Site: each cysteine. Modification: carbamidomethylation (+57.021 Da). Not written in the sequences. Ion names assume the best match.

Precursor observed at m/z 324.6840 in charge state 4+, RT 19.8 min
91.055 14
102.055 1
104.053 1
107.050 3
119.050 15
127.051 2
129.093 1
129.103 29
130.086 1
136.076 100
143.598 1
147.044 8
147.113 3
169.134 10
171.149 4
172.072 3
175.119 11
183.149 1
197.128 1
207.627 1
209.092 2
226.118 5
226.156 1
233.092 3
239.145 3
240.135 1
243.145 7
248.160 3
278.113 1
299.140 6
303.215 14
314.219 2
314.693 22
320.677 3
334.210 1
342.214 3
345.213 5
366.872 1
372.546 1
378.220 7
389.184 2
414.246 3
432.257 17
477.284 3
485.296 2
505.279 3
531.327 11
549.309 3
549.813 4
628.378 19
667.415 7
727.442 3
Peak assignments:
m/z 175.119: y1 +R
m/z 303.215: y2 +K
m/z 432.257: y3 +E
m/z 531.327: y4 +V
m/z 628.378: y5 +P
m/z 314.693: y5^2
m/z 727.442: y6 +V
m/z 485.296: y8^2 +NK
m/z 378.220: y9^3 +Y
m/z 143.598: y2-17^2
m/z 414.246: y3-18
m/z 207.627: y3-18^2
m/z 299.140: a2
m/z 169.134: int VP-28
m/z 197.128: int VP
m/z 243.145: int NK
m/z 278.113: int YN
m/z 342.214: int NKV
m/z 505.279: int YNKV
m/z 102.055: immonium E
m/z 136.076: immonium Y
ID: YYNKVPVEKR
Posterior probability: 0.99
PTMs: none
Precursor error: +2.7 ppm
Bond coverage: 8 of 9

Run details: Source species: Homo sapiens. Method development for a DNA pull-down combined with on-bead digestion and dimethyl labeling or label-free LC-MS/MS quantification to identify transcription factors binding specific DNA motifs. Pull-down conditions (digestion, detergent, extract and DNA amounts) are optimised with an SP1 motif, then applied to GATA1, RUNX1 and SP1 motifs in K562 cells, primary foreskin fibroblasts and PBMCs, alongside deep nuclear proteomes of K562 and PBMCs. Experimental condition: treatment: SP1 motif DNA; method: label-free; reduction/alkylation: DTT and iodoacetamide. Digestion of the proteins employed trypsin. Fragmentation = HCD.